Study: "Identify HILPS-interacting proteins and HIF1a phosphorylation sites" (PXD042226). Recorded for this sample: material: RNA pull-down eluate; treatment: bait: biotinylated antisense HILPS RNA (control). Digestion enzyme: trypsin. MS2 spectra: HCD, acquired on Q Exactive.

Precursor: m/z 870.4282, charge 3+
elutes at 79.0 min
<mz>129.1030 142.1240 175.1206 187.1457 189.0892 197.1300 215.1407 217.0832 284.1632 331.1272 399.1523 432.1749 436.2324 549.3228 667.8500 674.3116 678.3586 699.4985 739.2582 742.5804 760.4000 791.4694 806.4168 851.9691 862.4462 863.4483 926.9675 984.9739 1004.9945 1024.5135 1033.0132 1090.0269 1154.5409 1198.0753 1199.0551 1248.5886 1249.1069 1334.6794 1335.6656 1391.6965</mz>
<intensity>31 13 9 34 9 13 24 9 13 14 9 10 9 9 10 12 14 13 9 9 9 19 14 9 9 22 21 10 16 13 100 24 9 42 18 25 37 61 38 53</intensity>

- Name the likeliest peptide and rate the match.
  1) ITSENPDEGFK(+57.02)PSSGTVQELNFR 0.85

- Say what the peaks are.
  [(175.12, "y1+"), (187.15, "a2+"), (189.09, "internal TS"), (197.13, "b2-H2O+"), (215.14, "b2+"), (217.08, "internal SE"), (284.16, "b3-H2O+"), (331.13, "internal SEN"), (399.15, "internal PDEG"), (432.17, "internal TSEN"), (436.23, "y3+"), (549.32, "y4+"), (667.85, "y12++"), (678.36, "y5+"), (760.40, "y13++"), (806.42, "y6+"), (862.45, "y15++"), (926.97, "y16++"), (1033.01, "y18++"), (1090.03, "y19++"), (1154.54, "y20++"), (1198.08, "y21++"), (1248.59, "y22++"), (1334.68, "y12+")]

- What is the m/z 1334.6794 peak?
  Ion y12+ is the peak at m/z 1334.6794: the last 12 residues (PSSGTVQELNFR), charge 1+.

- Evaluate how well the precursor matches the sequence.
  The error is +8.5 ppm, given a calculated m/z of 870.4208.

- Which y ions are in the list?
  y1, y3, y4, y5, y6, y12, y13, y15, y16, y18, y19, y20, y21 and y22.

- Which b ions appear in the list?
  b2.